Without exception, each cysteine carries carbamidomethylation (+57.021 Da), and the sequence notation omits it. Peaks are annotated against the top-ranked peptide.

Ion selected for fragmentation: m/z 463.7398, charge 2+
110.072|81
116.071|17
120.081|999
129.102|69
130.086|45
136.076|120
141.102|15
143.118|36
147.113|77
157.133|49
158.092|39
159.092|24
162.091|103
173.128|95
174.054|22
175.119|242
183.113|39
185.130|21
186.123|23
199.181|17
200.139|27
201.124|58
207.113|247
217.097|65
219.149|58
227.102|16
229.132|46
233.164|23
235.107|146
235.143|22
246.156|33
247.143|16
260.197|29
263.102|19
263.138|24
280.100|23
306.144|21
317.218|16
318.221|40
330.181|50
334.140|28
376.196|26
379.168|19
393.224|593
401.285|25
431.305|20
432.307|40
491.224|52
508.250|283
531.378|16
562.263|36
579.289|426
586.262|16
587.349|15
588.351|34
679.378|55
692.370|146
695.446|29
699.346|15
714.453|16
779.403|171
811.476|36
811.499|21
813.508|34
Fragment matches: 175.119: y1 +R | 246.156: y2 +A | 393.224: y3 +F | 508.250: y4 +N[Deamidated] | 579.289: y5 +A | 692.370: y6 +I | 779.403: y7 +S | 235.107: b2 +FS | 158.092: y1-NH3 | 229.132: y2-NH3 | 376.196: y3-NH3 | 491.224: y4-NH3 | 562.263: y5-NH3 | 217.097: b2-H2O | 330.181: b3-H2O | 207.113: a2 | 157.133: internal-IA-CO | 173.128: internal-SI-CO | 183.113: internal-SI-H2O | 185.130: internal-IA | 201.124: internal-SI | 263.102: internal-N[Deamidated]F | 334.140: internal-AN[Deamidated]F | 120.081: imm F
Call: FSIAN[Deamidated]FAR
Confidence: 0.99
Elemental formula: C43H63N11O12 | Monoisotopic mass: 925.4658 Da | Matched intensity: 74% | Bond coverage: 7 of 7 | Precursor neutral mass: 925.465 Da | Residues whose order the peaks leave open: none

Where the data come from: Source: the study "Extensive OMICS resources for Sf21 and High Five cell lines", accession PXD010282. The study's record names Spodoptera frugiperda and Trichoplusia ni. Recorded for this sample: strain: Sf21; material: cells; extract: tryptic peptides, high pH reversed-phase prefractionated; method: MaxQuant Andromeda peak list, HCD FTMS. Protease: trypsin. Where isotope peaks gave a fragment's charge, it was converted to its singly charged m/z.